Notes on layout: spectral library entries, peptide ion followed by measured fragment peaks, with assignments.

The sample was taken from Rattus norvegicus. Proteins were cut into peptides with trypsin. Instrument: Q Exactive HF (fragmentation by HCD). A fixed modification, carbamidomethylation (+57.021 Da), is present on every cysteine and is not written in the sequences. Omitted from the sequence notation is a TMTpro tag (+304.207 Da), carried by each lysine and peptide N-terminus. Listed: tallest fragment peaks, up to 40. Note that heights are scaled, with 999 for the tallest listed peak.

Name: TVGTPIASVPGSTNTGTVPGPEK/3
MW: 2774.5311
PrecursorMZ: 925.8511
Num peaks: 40
155.082 115 internal PG
183.150 121
230.171 293
233.180 82
304.022 90
305.215 311 tag ion
325.151 81
339.212 148 y3++
371.725 126
380.730 173
388.288 104
406.262 158 b1
416.249 159 y5++
424.289 109
451.320 563 y1
452.283 193
505.331 127 b2
540.340 236
552.369 202
553.331 100
562.352 150 b3
580.363 82 y2
605.860 83
614.384 94
619.374 83
635.405 110 a4
645.390 127 b4-H2O
663.401 625 b4
677.416 238 y3
698.312 168
734.437 177 y4
762.505 435
831.490 999 y5
845.437 105
873.538 155 b6
944.574 146 b7
1013.596 205 b8-H2O
1031.607 141 b8
1088.523 190
1112.664 133 b9-H2O
Reliability: 95%